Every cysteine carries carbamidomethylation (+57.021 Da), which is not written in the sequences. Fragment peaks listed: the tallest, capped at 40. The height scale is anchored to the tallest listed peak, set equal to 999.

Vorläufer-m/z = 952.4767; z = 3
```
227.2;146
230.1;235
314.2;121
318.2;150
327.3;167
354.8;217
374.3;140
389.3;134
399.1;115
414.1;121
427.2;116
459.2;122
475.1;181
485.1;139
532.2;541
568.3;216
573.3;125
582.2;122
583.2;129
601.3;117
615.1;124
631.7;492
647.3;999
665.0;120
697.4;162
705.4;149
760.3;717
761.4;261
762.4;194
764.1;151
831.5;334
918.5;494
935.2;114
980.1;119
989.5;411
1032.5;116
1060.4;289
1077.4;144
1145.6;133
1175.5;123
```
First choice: YATAEEVANTIVFLASDAASAIN(deam)GTAQR
Posterior probability: 0.90
Monoisotopic mass: 2854.3985 Da
Precursor error: +3.4 ppm
Matched intensity: 63%
Cleavages seen: 12 of 27
Protein match: Uncharacterized oxidoreductase YvrD (yvrD, O34782)
Residues: 227-254
Protein's organism: Bacillus subtilis
Peak labels:
mz,ion
647.3,y6
760.3,y7
532.2,y5
918.5,y9
631.7,y13++ or b12++
989.5,y10
831.5,y8
1060.4,y11
761.4,y7 13C
475.1,y4
764.1,b7
318.2,b3-H2O
705.4,b13++
374.3,y3
1145.6,b11-H2O
1175.5,y12
1032.5,b10-H2O

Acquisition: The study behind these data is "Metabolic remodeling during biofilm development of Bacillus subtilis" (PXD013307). Origin (species): Bacillus subtilis subsp. subtilis NCIB 3610 = ATCC 6051 = DSM 10. Experimental condition: strain: NCIB 3610; material: pellicle biofilm cells; time: 28 h. Cleaved with trypsin. Fragmentation used: HCD. Expect fragment mass errors of up to 0.5 m/z.